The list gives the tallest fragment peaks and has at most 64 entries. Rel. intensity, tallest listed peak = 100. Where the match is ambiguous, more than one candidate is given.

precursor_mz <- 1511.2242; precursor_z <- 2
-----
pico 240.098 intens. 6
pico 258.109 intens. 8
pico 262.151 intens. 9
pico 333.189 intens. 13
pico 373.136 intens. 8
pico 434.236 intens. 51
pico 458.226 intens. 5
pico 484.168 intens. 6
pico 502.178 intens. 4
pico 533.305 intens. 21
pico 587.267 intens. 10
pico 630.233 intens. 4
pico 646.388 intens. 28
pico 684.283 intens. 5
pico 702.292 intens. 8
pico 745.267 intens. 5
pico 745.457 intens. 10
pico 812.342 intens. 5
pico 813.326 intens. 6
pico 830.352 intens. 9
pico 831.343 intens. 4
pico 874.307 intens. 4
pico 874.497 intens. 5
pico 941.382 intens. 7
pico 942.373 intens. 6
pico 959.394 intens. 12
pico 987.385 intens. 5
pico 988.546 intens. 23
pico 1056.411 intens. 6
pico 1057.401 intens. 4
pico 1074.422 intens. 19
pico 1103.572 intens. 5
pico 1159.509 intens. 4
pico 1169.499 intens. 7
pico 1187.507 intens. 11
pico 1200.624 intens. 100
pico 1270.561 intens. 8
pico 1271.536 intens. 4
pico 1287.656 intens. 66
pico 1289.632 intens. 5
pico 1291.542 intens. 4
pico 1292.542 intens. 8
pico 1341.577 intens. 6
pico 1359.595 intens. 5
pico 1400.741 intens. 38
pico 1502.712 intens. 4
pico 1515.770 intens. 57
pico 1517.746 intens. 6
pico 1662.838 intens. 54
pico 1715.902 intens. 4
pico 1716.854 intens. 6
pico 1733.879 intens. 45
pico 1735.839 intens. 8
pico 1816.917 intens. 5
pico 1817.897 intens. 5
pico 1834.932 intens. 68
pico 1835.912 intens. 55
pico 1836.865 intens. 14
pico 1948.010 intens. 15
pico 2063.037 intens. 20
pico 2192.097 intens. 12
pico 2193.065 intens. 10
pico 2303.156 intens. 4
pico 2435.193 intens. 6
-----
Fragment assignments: 240.10 [internal EQ-18]; 258.11 [internal EQ]; 262.15 [y2]; 333.19 [y3]; 373.14 [internal QED]; 434.24 [y4]; 458.23 [b4]; 502.18 [internal EQED]; 533.31 [y5]; 587.27 [b5]; 646.39 [y6]; 684.28 [b6-18]; 702.29 [b6]; 745.46 [y7]; 812.34 [b7-18]; 813.33 [b7-17]; 830.35 [b7]; 874.50 [y8]; 941.38 [b8-18]; 942.37 [b8-17]; 959.39 [b8]; 988.55 [y9]; 1056.41 [b9-18]; 1057.40 [b9-17]; 1074.42 [b9]; 1103.57 [y10]; 1159.51 [a10]; 1169.50 [b10-18]; 1187.51 [b10]; 1200.62 [y11]; 1270.56 [b11-18]; 1271.54 [b11-17]; 1287.66 [y12]; 1341.58 [b12-18]; 1359.60 [b12]; 1400.74 [y13]; 1502.71 [precursor-17(2+)]; 1515.77 [y14]; 1662.84 [y15]; 1716.85 [y16-17]; 1733.88 [y16]; 1816.92 [y17-18]; 1817.90 [y17-17]; 1834.93 [y17]; 1948.01 [y18]; 2063.04 [y19]; 2192.10 [y20]
Proposed peptide: SLEQEDQEDITAFDLSPDNEVLVTASR 99%
Elemental formula: C127H201N33O52
Theoretical neutral mass: 3020.4098 Da
Precursor error: +7.9 ppm
Matched intensity: 85%
Bond coverage: 22 of 26
Protein match: Transducin beta-like protein 3 (TBL3, Q12788)
Species: Homo sapiens
Residues the ladder does not order: S1-Q4, S26-R27

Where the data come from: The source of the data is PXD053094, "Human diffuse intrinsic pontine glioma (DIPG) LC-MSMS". Organism(s): Homo sapiens. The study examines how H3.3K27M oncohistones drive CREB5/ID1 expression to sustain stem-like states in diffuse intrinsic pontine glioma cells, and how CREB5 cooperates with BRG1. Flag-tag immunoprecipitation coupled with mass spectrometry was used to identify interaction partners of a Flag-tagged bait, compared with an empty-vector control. Peptides were generated by digestion with trypsin. MS2 spectra: HCD, acquired on Q Exactive HF.